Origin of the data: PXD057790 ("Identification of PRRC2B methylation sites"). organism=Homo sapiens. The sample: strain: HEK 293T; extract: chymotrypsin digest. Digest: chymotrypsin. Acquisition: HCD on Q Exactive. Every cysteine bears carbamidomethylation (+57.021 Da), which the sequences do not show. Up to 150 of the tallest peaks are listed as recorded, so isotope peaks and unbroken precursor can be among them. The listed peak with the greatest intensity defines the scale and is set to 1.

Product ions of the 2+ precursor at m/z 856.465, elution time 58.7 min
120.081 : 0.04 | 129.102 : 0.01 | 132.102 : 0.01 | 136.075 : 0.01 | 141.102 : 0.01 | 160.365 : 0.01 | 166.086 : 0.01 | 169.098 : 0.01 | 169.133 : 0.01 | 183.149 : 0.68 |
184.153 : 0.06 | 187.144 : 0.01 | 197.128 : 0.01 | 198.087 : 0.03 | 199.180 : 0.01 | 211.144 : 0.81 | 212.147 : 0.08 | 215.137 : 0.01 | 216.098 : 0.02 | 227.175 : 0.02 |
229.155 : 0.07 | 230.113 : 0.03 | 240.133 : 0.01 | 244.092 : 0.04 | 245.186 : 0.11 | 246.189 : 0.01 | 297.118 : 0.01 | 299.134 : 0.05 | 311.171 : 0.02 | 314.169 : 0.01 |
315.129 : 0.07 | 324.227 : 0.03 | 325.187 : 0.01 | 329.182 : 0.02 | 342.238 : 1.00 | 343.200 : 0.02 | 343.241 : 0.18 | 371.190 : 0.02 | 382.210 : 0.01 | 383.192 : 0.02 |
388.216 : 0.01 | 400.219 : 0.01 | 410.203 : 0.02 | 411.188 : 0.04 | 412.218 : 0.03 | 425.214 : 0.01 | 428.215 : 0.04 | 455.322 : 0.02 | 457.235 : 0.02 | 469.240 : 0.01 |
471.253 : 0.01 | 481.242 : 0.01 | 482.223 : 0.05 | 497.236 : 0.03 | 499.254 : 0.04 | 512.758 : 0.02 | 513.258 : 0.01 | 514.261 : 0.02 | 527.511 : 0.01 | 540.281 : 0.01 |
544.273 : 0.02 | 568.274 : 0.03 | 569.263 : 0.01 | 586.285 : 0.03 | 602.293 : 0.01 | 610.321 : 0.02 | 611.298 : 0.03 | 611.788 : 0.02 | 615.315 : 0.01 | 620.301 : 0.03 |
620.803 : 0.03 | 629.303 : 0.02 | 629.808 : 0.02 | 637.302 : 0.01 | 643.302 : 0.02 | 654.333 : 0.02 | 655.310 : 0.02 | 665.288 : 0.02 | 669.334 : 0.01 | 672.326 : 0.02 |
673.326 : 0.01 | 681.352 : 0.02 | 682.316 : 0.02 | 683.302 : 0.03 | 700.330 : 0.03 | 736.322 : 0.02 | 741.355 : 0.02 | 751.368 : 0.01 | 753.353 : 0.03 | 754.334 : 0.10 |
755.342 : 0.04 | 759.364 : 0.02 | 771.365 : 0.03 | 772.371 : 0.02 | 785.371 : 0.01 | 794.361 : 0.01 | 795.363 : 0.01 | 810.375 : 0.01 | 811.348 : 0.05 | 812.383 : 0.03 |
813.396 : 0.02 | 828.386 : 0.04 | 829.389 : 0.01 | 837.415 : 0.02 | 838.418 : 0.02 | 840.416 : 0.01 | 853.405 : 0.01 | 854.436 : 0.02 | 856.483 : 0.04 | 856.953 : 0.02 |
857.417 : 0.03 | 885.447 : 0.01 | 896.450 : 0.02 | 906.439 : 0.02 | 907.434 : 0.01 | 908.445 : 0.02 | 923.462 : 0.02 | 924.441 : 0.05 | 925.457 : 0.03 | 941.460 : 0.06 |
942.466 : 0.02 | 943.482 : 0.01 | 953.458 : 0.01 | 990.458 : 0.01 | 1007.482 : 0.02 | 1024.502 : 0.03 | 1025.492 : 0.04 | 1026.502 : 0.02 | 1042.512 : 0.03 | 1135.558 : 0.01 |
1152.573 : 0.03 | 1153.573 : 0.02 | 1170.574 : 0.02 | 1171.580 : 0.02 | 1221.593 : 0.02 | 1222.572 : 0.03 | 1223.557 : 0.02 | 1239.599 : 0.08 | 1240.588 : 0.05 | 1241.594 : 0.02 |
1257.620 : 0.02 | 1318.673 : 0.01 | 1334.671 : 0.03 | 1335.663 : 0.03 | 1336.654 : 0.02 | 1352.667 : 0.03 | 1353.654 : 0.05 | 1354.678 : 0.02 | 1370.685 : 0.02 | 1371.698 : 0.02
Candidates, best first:
1) QDALASNAGLTQSIPIL	99%
Mods: none
Molecular formula: C74H126N20O26
Intensity explained: 75%
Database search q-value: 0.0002
Taxon: Homo sapiens
Observed mass: 1710.915 Da
Assigned peaks: 132.102 (y(1)), 245.186 (y(2)), 342.238 (y(3)), 455.322 (y(4)), 244.092 (b(2)), 315.129 (b(3)), 428.215 (b(4)), 499.254 (b(5)), 586.285 (b(6)), 700.330 (b(7)), 771.365 (b(8)), 828.386 (b(9)), 941.460 (b(10)), 1042.512 (b(11)), 1170.574 (b(12)), 1257.620 (b(13)), 1370.685 (b(14)), 227.175 (y(2)-H2O), 324.227 (y(3)-H2O), 297.118 (b(3)-H2O), 410.203 (b(4)-H2O), 411.188 (b(4)-NH3), 481.242 (b(5)-H2O), 482.223 (b(5)-NH3), 568.274 (b(6)-H2O), 569.263 (b(6)-NH3), 682.316 (b(7)-H2O), 683.302 (b(7)-NH3), 753.353 (b(8)-H2O), 754.334 (b(8)-NH3), 810.375 (b(9)-H2O), 811.348 (b(9)-NH3), 923.462 (b(10)-H2O), 924.441 (b(10)-NH3), 1024.502 (b(11)-H2O), 1025.492 (b(11)-NH3), 1152.573 (b(12)-H2O), 1239.599 (b(13)-H2O), 1240.588 (b(13)-NH3), 1352.667 (b(14)-H2O), 1353.654 (b(14)-NH3), 216.098 (a(2)), 400.219 (a(4)), 471.253 (a(5)), 672.326 (a(7)), 183.149 (internal IP-CO), 187.144 (internal LT-CO), 197.128 (internal LT-H2O), 211.144 (internal IP), 215.137 (internal LT), 230.113 (internal TQ), 311.171 (internal QSI-H2O), 325.187 (internal LTQ-H2O), 329.182 (internal QSI), 343.200 (internal LTQ), 371.190 (internal DALA), 184.153 (internal IP-CO 13C), 212.147 (internal IP 13C), 246.189 (y(2) 13C), 343.241 (y(3) 13C), 673.326 (a(7) 13C), 755.342 (b(8)-NH3 13C), 772.371 (b(8) 13C), 829.389 (b(9) 13C), 942.466 (b(10) 13C), 1026.502 (b(11)-NH3 13C), 1153.573 (b(12)-H2O 13C), 1171.580 (b(12) 13C), 1241.594 (b(13)-NH3 13C), 1371.698 (b(14) 13C)